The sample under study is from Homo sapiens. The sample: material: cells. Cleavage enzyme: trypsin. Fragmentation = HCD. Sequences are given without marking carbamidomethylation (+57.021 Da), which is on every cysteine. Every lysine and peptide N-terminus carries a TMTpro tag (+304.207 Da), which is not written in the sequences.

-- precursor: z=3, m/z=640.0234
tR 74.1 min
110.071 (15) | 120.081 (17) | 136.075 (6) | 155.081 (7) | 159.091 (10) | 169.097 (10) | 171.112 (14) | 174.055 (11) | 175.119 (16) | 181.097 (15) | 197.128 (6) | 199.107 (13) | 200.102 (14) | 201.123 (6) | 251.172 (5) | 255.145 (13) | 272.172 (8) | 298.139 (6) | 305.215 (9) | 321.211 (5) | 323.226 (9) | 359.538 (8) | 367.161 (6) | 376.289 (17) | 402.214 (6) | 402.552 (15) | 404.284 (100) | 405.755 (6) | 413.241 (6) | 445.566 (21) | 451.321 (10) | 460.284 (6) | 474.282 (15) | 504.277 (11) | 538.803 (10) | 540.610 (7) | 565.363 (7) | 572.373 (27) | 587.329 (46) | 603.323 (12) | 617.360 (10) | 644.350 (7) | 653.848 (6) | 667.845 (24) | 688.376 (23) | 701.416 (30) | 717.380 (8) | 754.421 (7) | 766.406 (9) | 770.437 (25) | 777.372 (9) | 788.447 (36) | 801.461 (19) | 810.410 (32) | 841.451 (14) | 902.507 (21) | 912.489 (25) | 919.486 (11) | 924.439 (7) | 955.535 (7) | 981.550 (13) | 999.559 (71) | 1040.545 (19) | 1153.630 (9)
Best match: VPAESMPTLTPAFPR (prob. 0.90)
Chemical formula: C81[13C]7H141N19[15N]2O24S | Calculated mass: 1917.0355 Da | Share of listed intensity explained: 58% | Backbone bonds with an ion: 11 of 14 | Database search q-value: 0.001 | Protein's organism: Homo sapiens | Neutral mass: 1917.048 Da | Order taken from the database: P2-A3, P11-F13
Ion assignments: imm(F) 120.08, int PA 169.10, int PT-CO 171.11, y1 175.12, int PT-H2O 181.10, int PT 199.11, y2-NH3 255.15, y2 272.17, int PAE 298.14, whole tag 305.22, a1 376.29, y3-NH3 402.21, b1 404.28, int PTLT 413.24, b3 572.37, y5 587.33, y6 688.38, b4 701.42, b5-H2O 770.44, b5 788.45, y7 801.46, y8 902.51, b6 919.49, y9-H2O 981.55, y9 999.56